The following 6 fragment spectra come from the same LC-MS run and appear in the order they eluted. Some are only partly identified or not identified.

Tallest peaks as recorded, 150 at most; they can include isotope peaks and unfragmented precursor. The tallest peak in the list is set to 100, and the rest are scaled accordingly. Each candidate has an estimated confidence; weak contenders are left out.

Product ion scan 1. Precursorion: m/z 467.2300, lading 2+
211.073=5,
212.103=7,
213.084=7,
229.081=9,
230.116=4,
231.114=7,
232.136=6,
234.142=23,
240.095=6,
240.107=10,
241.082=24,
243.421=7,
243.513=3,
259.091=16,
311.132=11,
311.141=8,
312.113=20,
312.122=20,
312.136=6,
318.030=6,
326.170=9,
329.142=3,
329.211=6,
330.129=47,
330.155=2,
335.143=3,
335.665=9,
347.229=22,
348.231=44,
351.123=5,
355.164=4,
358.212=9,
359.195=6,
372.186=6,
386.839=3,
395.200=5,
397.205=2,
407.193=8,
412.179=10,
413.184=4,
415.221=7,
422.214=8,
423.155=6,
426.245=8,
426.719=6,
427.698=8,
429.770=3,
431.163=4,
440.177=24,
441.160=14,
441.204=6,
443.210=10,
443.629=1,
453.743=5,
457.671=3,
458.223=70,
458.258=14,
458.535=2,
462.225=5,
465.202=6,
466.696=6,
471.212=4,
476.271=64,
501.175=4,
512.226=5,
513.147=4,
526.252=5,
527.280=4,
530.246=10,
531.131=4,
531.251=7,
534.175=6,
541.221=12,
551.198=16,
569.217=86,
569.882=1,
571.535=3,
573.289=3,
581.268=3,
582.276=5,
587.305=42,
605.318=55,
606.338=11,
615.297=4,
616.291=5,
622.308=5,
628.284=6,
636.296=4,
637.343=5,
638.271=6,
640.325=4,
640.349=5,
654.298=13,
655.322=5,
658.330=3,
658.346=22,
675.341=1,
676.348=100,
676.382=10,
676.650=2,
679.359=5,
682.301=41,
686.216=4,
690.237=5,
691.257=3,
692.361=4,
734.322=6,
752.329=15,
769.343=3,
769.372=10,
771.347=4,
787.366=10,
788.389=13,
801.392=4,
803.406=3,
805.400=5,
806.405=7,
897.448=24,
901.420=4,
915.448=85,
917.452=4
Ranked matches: no peptide assigned

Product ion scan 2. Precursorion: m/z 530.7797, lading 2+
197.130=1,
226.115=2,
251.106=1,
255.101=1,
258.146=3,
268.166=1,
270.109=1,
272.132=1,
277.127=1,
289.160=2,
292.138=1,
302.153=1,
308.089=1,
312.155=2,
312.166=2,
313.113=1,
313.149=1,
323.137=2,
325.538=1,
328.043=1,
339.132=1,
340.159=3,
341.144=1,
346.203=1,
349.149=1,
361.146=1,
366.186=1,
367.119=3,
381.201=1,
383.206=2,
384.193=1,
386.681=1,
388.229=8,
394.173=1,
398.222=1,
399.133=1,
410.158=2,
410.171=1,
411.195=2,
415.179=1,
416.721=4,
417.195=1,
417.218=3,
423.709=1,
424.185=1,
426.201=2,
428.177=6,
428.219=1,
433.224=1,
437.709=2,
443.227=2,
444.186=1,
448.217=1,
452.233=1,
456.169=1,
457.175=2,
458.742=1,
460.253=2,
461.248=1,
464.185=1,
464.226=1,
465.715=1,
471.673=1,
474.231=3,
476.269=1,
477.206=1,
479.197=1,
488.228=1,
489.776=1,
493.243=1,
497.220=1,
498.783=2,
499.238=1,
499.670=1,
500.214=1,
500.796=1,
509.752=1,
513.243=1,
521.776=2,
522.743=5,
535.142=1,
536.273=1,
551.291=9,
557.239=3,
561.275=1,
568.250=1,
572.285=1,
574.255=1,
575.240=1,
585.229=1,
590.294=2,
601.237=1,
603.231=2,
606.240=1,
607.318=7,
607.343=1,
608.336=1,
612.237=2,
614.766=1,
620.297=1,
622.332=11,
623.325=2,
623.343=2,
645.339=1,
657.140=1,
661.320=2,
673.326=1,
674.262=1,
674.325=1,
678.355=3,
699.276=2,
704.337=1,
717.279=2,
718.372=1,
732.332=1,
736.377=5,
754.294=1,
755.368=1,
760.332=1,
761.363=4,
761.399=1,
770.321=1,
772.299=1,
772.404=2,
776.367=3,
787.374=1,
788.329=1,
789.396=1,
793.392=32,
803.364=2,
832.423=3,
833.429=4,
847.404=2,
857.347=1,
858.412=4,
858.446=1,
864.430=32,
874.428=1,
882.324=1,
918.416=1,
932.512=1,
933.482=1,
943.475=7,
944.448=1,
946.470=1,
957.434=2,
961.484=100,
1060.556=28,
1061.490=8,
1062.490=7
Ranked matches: not identified

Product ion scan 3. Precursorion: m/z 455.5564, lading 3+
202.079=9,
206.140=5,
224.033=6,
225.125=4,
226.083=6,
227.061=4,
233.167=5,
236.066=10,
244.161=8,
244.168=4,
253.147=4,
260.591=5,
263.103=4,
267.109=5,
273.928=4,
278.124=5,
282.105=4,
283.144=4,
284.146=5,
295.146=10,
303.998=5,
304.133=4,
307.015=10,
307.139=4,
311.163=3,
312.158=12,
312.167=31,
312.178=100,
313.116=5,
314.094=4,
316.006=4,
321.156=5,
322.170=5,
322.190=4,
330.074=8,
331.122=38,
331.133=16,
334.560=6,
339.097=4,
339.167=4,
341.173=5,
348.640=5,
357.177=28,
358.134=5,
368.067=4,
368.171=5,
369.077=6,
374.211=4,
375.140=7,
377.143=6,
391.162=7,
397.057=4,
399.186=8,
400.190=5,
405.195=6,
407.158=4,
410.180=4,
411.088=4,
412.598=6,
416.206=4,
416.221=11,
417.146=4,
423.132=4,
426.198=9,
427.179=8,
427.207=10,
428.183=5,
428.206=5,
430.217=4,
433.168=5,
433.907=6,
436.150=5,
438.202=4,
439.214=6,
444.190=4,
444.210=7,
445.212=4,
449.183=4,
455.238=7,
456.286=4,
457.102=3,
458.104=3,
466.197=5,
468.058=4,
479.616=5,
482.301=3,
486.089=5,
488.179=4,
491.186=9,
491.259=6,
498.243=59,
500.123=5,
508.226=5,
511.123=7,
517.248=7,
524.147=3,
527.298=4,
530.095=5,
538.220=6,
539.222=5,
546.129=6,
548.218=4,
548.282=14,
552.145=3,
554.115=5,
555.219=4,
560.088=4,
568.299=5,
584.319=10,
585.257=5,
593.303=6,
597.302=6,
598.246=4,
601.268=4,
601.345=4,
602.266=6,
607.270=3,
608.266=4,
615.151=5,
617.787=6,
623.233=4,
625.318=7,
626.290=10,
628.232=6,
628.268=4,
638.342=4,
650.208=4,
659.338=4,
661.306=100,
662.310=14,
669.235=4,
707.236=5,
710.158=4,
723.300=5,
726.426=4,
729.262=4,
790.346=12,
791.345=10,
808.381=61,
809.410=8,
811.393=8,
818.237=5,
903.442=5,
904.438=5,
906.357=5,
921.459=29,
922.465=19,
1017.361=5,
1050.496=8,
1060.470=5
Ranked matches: no confident match

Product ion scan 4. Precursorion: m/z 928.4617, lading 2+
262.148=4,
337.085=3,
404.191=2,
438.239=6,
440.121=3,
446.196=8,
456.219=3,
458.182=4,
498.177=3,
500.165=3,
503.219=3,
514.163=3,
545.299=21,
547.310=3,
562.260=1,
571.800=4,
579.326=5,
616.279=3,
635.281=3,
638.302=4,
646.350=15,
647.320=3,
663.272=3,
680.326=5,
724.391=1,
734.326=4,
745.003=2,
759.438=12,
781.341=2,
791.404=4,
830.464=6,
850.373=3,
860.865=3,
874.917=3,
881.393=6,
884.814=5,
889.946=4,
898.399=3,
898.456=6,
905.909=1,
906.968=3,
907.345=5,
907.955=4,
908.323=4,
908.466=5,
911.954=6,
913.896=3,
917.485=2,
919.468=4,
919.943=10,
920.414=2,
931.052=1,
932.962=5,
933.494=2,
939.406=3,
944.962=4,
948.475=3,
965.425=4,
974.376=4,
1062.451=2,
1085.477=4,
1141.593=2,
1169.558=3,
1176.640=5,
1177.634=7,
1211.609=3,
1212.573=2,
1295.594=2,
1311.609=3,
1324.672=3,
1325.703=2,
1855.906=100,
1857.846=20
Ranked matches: unassigned

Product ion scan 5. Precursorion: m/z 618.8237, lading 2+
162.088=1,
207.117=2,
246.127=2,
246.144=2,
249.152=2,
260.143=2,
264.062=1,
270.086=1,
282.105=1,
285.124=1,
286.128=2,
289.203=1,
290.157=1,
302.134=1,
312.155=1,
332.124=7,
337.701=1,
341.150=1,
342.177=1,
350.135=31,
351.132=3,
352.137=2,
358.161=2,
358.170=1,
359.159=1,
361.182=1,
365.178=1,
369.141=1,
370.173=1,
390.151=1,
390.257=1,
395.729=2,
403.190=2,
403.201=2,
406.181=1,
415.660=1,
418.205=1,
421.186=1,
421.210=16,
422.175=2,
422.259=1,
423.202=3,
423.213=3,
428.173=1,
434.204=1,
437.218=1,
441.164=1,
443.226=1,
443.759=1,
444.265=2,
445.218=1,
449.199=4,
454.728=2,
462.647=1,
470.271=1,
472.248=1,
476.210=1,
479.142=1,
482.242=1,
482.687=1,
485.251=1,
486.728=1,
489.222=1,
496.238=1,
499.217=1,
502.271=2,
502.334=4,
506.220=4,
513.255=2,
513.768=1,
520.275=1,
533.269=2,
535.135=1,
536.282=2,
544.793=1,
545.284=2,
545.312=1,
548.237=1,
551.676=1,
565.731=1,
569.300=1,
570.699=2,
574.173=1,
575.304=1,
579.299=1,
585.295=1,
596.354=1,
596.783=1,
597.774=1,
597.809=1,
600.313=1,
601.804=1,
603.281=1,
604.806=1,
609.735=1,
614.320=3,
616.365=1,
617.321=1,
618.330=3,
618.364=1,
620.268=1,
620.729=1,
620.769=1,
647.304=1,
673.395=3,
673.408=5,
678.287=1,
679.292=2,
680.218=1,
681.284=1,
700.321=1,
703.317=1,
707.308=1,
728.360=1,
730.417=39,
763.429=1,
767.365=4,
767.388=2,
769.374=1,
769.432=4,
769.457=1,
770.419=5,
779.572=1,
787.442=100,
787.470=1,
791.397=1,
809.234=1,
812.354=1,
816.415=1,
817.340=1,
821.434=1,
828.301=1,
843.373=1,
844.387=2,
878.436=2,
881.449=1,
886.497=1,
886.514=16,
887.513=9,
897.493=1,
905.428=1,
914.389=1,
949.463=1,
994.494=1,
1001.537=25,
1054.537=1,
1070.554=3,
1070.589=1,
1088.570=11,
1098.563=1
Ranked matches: not identified

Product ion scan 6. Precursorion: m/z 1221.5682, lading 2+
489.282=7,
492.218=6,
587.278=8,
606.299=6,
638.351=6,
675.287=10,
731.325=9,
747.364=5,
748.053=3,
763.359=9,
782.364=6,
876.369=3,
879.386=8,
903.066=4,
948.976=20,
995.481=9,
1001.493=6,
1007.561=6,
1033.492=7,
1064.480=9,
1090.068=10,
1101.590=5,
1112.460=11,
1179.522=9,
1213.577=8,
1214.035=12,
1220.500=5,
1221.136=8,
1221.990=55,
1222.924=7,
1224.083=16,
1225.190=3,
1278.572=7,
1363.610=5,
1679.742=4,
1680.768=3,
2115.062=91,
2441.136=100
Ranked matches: unknown

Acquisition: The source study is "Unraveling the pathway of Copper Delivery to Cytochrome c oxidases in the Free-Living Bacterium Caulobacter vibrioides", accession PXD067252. The sample was obtained from Caulobacter vibrioides NA1000. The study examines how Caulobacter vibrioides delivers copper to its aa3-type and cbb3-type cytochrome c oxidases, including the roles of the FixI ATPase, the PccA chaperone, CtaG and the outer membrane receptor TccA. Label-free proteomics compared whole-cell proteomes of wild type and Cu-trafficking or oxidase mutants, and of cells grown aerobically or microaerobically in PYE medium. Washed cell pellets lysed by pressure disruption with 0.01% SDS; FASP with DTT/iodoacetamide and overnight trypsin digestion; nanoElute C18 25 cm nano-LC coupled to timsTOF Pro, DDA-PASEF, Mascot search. The sample: strain: NA1000; material: whole cells. Enzyme: trypsin. Acquired on timsTOF Pro.